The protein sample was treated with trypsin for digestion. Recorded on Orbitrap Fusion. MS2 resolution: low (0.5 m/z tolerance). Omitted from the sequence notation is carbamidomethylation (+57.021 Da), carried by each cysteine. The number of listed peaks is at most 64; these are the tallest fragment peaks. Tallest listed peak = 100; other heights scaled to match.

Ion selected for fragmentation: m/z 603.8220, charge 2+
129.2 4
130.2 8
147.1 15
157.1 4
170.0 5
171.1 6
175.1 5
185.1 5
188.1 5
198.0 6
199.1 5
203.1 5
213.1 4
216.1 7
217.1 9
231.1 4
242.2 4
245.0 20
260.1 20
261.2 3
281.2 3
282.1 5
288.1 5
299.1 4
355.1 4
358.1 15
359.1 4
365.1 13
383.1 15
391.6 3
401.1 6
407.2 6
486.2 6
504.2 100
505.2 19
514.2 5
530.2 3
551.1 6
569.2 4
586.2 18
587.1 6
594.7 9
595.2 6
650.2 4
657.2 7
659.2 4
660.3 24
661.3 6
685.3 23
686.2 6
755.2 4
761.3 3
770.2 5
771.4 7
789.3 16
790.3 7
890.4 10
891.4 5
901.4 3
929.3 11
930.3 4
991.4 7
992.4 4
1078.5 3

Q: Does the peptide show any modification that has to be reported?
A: No, none to report.

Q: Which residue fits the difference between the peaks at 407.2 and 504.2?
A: Observed 97.0, residue mass 97.1, matched to proline (P).

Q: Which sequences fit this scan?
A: QSTTEGVPFLK, probability 99%

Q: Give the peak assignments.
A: y1 at 147.1, a2 at 188.1, b2-H2O at 198.0, b2 at 216.1, y2-H2O at 242.2, y2 at 260.1, b3-H2O at 299.1, b4-NH3 at 401.1, y3 at 407.2, y4-H2O at 486.2, y4 at 504.2, y4 iso1 at 505.2, b5-NH3 at 530.2, b6-H2O at 586.2, parent-H2O²⁺ at 594.7, y6 at 660.3, y6 iso1 at 661.3, b7-H2O at 685.3, y7-H2O at 771.4, y7 at 789.3, y7 iso1 at 790.3, y8 at 890.4, y8 iso1 at 891.4, b9-H2O at 929.3, y9 at 991.4, y9 iso1 at 992.4, y10 at 1078.5

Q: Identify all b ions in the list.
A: b2.

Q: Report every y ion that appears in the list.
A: y1, y2, y3, y4, y6, y7, y8, y9 and y10.

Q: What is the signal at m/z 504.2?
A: m/z: 504.2 | Ion: y4 | Description: the last 4 residues (PFLK), charge 1+

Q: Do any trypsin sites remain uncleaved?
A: Missed sites: 0.